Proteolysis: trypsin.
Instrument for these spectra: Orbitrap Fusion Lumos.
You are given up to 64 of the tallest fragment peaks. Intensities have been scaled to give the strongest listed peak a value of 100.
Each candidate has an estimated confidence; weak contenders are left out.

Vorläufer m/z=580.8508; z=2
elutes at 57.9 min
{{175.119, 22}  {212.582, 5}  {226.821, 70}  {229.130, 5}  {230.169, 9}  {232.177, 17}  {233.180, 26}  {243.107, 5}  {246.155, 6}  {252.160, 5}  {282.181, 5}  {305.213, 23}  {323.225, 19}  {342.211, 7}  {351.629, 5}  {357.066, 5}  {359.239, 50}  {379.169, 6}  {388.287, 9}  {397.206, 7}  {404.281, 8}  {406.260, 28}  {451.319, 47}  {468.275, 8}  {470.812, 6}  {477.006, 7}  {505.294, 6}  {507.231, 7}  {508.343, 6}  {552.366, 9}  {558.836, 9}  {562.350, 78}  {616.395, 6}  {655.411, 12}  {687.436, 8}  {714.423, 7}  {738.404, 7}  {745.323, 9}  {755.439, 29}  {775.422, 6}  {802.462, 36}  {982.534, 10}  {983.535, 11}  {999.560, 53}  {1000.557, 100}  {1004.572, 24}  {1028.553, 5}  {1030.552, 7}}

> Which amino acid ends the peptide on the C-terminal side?
Residue: arginine (R).

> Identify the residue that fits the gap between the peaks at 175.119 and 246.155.
The peaks are 71.036 apart, matching alanine (A) with residue mass 71.037.

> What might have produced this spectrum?
(tmtpro)-TPIADLAR
How sure: almost certain, 99%
Close rivals: none in contention

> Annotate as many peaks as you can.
{"175.119": "y1", "246.155": "y2", "359.239": "y3", "755.439": "y7", "406.260": "b1", "616.395": "b3", "687.436": "b4", "802.462": "b5", "229.130": "y2-17", "342.211": "y3-17", "282.181": "internal PIA", "397.206": "internal PIAD", "305.213": "intact tag"}